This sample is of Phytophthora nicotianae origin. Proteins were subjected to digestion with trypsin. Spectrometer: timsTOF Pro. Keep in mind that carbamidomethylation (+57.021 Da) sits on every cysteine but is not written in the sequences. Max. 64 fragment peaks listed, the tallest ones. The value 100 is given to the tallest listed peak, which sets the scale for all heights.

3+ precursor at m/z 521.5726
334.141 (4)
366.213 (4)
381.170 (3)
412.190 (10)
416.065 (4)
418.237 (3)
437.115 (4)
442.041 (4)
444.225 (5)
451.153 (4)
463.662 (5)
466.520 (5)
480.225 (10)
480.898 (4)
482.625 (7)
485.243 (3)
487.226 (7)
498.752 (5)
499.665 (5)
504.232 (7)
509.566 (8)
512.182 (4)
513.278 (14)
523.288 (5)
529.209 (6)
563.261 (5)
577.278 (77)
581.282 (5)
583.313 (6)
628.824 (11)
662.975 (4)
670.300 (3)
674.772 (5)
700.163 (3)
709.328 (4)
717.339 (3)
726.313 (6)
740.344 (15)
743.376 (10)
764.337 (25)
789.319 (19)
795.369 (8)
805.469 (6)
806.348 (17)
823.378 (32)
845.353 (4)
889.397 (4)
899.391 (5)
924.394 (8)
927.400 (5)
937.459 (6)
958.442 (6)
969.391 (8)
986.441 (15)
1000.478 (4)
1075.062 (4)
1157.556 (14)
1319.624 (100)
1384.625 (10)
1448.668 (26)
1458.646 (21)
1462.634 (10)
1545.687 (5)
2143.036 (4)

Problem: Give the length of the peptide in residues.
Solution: The peptide is 12 residues long.

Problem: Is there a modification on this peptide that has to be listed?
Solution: Yes, the peptide carries oxidation on M9.

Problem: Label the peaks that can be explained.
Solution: 480.225 y_4 | 577.278 y_5 | 740.344 y_6 | 1319.624 y_10 | 1448.668 y_11 | 563.261 b_4 | 823.378 b_6 | 412.190 b_6++ | 986.441 b_7 | 513.278 y_5-CH4SO | 806.348 b_6-NH3 | 958.442 a_7

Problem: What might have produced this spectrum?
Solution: NEYRPYYPM[+15.9949]ASR - 99%

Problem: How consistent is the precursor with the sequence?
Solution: The theoretical m/z is 521.5734, which gives an error of -1.5 ppm.